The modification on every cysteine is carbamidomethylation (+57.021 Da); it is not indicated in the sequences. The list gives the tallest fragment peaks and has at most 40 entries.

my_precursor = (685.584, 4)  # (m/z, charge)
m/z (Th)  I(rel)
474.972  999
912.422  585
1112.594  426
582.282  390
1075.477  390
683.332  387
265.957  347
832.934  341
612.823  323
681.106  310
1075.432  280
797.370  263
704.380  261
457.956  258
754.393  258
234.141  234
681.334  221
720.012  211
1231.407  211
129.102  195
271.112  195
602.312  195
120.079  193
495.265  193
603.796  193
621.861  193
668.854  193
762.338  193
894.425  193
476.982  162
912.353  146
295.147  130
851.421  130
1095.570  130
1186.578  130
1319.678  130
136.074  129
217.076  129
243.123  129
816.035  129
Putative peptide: FKNHVQLNNQIAEQYDNTSFNSK
Match confidence: firm
Close rivals: none close
Molecular formula: C119H179N35O40 | Calculated mass: 2738.3049 Da | Share of listed intensity explained: 48% | Cleavages seen: 11 of 22 | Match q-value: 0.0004 | Neutral mass: 2738.307 Da
Fragment assignments: 120.079 is immonium F | 129.102 is y1-18 | 136.074 is immonium Y | 234.141 is y2 | 495.265 is y4 | 582.282 is y5 | 603.796 is b10-17^2 | 668.854 is b11^2 | 681.334 is precursor-17^4 | 683.332 is y6 | 704.380 is b12^2 | 720.012 is b18^3 | 754.393 is b6 | 797.370 is y7 | 832.934 is b14^2 | 912.422 is y8 | 1075.477 is y9 | 1095.570 is b9 | 1319.678 is b11-17

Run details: Cleaved with trypsin.